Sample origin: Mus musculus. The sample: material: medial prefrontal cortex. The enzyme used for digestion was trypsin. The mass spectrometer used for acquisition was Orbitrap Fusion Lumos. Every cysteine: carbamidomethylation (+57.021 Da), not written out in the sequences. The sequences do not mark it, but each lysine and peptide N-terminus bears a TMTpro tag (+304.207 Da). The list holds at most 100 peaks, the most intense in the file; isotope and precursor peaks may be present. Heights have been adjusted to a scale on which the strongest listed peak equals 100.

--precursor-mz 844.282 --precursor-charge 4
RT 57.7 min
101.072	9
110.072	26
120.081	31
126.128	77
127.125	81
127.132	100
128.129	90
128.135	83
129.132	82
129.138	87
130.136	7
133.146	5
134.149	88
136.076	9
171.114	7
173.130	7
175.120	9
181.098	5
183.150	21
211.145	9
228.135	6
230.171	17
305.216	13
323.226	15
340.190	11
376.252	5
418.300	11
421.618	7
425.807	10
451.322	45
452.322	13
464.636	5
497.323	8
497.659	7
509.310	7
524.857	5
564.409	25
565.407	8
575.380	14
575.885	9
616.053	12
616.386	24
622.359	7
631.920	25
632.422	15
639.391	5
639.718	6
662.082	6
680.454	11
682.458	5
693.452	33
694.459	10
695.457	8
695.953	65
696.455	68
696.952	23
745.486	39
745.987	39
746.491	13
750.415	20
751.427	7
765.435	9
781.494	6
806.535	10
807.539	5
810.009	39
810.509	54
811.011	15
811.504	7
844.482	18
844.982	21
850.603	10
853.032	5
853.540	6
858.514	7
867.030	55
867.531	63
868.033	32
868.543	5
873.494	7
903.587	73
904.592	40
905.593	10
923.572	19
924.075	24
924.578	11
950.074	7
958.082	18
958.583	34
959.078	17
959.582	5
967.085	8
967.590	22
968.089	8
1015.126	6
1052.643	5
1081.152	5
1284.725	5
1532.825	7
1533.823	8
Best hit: IKPTTLQVENISIGGVLVPLELK (confident, 99%)
Mods: only the fixed ones | Chemical formula: C137[13C]21H272N30[15N]6O42 | Matched intensity: 81% | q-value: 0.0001 | Protein: CB1 cannabinoid receptor-interacting protein 1 (Cnrip1, Q5M8N0) | Order not fixed by the main ion series: P3-T4, I13-V18
Explained peaks: 101.07 is imm. Q, 126.13 is reporter, 127.13 is reporter, 127.13 is reporter, 128.13 is reporter, 128.14 is reporter, 129.13 is reporter, 129.14 is reporter, 130.14 is reporter, 133.15 is reporter, 134.15 is reporter, 171.11 is internal-IG, 183.15 is internal-PL-CO, 211.15 is internal-PL, 228.14 is internal-QV, 305.22 is cleaved tag, 340.19 is internal-PLE, 418.30 is b1, 425.81 is b2++, 451.32 is y1, 452.32 is y1 isotope, 524.86 is b4++, 564.41 is y2, 565.41 is y2 isotope, 575.38 is b5++, 575.89 is b5++ isotope, 631.92 is b6++, 632.42 is b6++ isotope, 693.45 is y3, 694.46 is y3 isotope, 695.46 is y3 2nd isotope, 695.95 is b7++, 696.46 is b7++ isotope, 696.95 is b7++ 2nd isotope, 745.49 is b8++, 745.99 is b8++ isotope, 746.49 is b8++ 2nd isotope, 806.54 is y4, 807.54 is y4 isotope, 810.01 is b9++, 810.51 is b9++ isotope, 811.01 is b9++ 2nd isotope, 850.60 is b2, 858.51 is b10-NH3++, 867.03 is b10++, 867.53 is b10++ isotope, 868.03 is b10++ 2nd isotope, 903.59 is y5, 904.59 is y5 isotope, 905.59 is y5 2nd isotope, 923.57 is b11++, 924.08 is b11++ isotope, 924.58 is b11++ 2nd isotope, 958.08 is b12-H2O++, 958.58 is b12-NH3++, 959.08 is b12-NH3++ isotope, 959.58 is b12-NH3++ 2nd isotope, 967.09 is b12++, 1015.13 is b13-NH3++